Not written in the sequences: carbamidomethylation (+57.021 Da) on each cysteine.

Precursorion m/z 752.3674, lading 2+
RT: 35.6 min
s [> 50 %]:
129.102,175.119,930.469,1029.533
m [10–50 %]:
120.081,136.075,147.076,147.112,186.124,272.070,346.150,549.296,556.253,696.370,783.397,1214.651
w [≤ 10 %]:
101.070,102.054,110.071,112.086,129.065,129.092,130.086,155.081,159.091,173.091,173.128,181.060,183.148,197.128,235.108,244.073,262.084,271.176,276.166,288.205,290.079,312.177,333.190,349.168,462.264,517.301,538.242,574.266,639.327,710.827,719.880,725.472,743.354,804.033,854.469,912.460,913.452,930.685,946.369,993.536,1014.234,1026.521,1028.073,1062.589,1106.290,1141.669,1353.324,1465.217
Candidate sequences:
  ECGKVFSFSSSLR (confidence 0.99)
Modified residues: only the fixed ones; Chemical formula: C65H102N18O21S; Error: +1.0 ppm; Matched intensity: 57%; Bonds covered: 9 of 12; Precursor neutral mass: 1502.720 Da; Order not fixed by the main ion series: E1-C2, G3-K4
Peak labels:
- y1, 175.119
- y2, 288.205
- y4, 462.264
- y5, 549.296
- y6, 696.370
- y7, 783.397
- y8, 930.469
- y9, 1029.533
- y11, 1214.651
- b2, 290.079
- b5, 574.266
- y2-17, 271.176
- y8-18, 912.460
- y8-17, 913.452
- b2-18, 272.070
- b5-18, 556.253
- a1, 102.054
- a2, 262.084
- prec-18(2+), 743.354
- int(GK), 186.124
- int(FS), 235.108
- imm(R-17), 112.086
- imm(F), 120.081

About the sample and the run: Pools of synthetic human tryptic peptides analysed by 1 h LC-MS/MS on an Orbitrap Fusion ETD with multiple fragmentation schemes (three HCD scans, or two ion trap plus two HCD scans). Sample details: run type: standard. MS/MS fragmentation: HCD. Sample: chemically synthesised peptides.